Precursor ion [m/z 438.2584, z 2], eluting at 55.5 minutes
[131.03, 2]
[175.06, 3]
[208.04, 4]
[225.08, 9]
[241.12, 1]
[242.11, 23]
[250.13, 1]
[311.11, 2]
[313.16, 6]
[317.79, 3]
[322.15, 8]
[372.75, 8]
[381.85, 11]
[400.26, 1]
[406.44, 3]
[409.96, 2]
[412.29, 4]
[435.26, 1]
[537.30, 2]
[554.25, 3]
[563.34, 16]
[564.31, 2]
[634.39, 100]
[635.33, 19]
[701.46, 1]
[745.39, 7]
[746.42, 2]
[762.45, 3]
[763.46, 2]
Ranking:
#1 LQAQLFR (99%)
Mods: none | Calculated mass: 874.5025 Da | Matched intensity: 89% | Bonds covered: 6 of 6 | From protein: Xaa-pro aminopeptidase (pepP, Q5ZZM7) | Protein positions: 114-120 | Order taken from the database: none
Fragment assignments:
mz,ion
634.39,y5
242.11,b2
635.33,y5 isotope
563.34,y4
381.85,y6(2+)
225.08,b2-NH3
322.15,y2
745.39,y6-NH3
313.16,b3
762.45,y6
317.79,y5(2+)
175.06,y1
554.25,b5
564.31,y4 isotope
746.42,y6-NH3 isotope
537.30,b5-NH3
763.46,y6 isotope
701.46,b6
435.26,y3

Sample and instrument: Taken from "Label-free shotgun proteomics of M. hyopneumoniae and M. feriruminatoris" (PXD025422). The study covers Mesomycoplasma hyopneumoniae 232 and Mycoplasma feriruminatoris. Whole-proteome label-free shotgun comparison of a slow-growing mycoplasma (M. hyopneumoniae) and a fast-growing one (M. feriruminatoris) to study proteome features linked to growth rate. Cells of each species were grown in their own medium, lysed with urea or SDS buffer, with two biological replicates per condition and species. Sample details: strain: 232; material: cells; medium: Hayflick medium without glucose with 0.5% sodium pyruvate; time: 48 h growth. Protein digestion was performed with trypsin. The mass spectrometer used was LTQ Orbitrap Velos, with CID as the fragmentation method. Expect fragment mass errors of up to 0.5 m/z.